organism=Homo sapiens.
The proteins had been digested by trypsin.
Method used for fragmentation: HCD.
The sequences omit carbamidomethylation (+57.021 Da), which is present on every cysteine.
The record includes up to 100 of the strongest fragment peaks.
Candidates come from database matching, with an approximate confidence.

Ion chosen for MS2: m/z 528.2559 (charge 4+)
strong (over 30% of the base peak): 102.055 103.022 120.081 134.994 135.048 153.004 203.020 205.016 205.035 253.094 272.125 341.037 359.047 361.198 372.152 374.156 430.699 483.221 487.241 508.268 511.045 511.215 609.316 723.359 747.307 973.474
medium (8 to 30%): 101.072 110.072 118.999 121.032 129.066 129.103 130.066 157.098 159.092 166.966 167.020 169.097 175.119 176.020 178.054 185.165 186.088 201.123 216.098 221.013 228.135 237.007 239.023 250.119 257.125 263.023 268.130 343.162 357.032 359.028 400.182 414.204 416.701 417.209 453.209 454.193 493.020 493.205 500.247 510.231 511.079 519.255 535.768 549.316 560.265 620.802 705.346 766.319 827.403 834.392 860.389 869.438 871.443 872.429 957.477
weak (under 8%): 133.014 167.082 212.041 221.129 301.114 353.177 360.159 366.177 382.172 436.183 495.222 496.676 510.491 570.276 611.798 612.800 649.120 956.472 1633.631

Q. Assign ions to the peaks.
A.
- y1, 175.119
- y2, 361.198
- y3, 508.268
- y4, 609.316
- y5, 723.359
- b2, 253.094
- b3, 366.177
- b4, 495.222
- b6, 747.307
- b6++, 374.156
- b7, 860.389
- b7++, 430.699
- b8, 973.474
- b8++, 487.241
- b9++, 535.768
- y5-H2O, 705.346
- y5-H2O++, 353.177
- y6-H2O, 834.392
- y9-H2O++, 560.265
- b10-H2O++, 570.276
- b11-H2O++, 620.802
- E immonium, 102.055
- H immonium, 110.072
- F immonium, 120.081
- W immonium, 159.092

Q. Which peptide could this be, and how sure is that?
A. DHIEDHLLPSTENTFWR
Estimated probability: 99%

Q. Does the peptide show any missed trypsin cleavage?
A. Missed cleavages: none.

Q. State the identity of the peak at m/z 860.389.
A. Peak at m/z 860.389, assigned b7: the first 7 residues (DHIEDHL), charge 1+.